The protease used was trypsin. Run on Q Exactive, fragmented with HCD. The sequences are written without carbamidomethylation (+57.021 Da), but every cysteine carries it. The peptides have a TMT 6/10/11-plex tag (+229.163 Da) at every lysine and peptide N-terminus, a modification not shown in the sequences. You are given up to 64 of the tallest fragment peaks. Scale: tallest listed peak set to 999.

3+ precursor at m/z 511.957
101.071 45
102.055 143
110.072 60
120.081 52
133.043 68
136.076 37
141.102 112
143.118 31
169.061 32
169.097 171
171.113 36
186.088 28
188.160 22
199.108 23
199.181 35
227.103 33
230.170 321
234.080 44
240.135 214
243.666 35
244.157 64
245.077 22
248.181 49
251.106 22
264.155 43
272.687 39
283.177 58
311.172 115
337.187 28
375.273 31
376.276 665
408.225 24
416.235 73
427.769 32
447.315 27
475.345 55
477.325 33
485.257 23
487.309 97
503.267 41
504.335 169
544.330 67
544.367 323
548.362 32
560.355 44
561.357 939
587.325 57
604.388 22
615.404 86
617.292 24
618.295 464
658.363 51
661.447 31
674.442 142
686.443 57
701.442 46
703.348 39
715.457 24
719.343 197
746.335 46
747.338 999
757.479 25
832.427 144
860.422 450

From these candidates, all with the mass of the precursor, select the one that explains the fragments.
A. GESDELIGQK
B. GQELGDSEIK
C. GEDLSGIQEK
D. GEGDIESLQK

A
The b and y ions that match come to 9 for A, 1 for B, 2 for C and 3 for D.

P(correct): 0.99
Peak labels:
imm. Q: 101.071
imm. E: 102.055
internal IG-CO: 143.118
internal IG: 171.113
internal GQ: 186.088
whole tag: 230.170
y2-NH3++: 244.157
internal DE: 245.077
y1: 376.276
b2: 416.235
b3-H2O: 485.257
y2-NH3: 487.309
b3: 503.267
y2: 504.335
y3-NH3: 544.330
y3: 561.357
b4: 618.295
y4: 674.442
a5: 719.343
b5: 747.338
a6: 832.427
b6: 860.422